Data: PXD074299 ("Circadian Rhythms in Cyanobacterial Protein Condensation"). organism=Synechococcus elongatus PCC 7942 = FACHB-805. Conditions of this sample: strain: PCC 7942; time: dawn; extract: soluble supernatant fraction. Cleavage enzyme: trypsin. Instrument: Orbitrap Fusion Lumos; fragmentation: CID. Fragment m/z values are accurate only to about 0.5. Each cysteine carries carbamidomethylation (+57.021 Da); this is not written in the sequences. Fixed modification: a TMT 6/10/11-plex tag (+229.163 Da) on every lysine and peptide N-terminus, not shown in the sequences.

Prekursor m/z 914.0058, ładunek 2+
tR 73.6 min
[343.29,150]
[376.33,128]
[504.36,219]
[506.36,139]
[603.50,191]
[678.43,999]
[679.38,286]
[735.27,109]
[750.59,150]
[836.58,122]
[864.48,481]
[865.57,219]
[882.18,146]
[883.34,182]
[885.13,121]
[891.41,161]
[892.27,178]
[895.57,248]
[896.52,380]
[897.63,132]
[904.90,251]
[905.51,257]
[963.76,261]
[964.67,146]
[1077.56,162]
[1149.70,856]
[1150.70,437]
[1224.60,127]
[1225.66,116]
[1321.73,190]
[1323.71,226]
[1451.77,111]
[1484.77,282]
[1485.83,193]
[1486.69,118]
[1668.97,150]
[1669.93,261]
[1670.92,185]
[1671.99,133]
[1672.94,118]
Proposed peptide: IYGDGEVNFVQK
Confidence: very strong
Alternatives: n/a
Modified residues: only the fixed ones
Calculated monoisotopic mass: 1825.9980 Da
Bond coverage: 8 of 11
Order not shown by the fragments: G3-D4, G5-E6, V7-N8
Peak labels:
[343.29,150] "b1"
[376.33,128] "y1"
[504.36,219] "y2"
[506.36,139] "b2"
[603.50,191] "y3"
[678.43,999] "b4"
[679.38,286] "b4 isotope"
[735.27,109] "n/a"
[750.59,150] "y4"
[836.58,122] "n/a"
[864.48,481] "b6 or y5"
[865.57,219] "n/a"
[882.18,146] "n/a"
[883.34,182] "n/a"
[885.13,121] "n/a"
[891.41,161] "n/a"
[892.27,178] "n/a"
[895.57,248] "n/a"
[896.52,380] "n/a"
[897.63,132] "n/a"
[904.90,251] "precursor-H2O++"
[905.51,257] "n/a"
[963.76,261] "y6"
[964.67,146] "y6 isotope"
[1077.56,162] "b8"
[1149.70,856] "y8"
[1150.70,437] "y8 isotope"
[1224.60,127] "b9"
[1225.66,116] "b9 isotope"
[1321.73,190] "y10"
[1323.71,226] "b10"
[1451.77,111] "b11"
[1484.77,282] "y11"
[1485.83,193] "y11 isotope"
[1486.69,118] "n/a"
[1668.97,150] "n/a"
[1669.93,261] "n/a"
[1670.92,185] "n/a"
[1671.99,133] "n/a"
[1672.94,118] "n/a"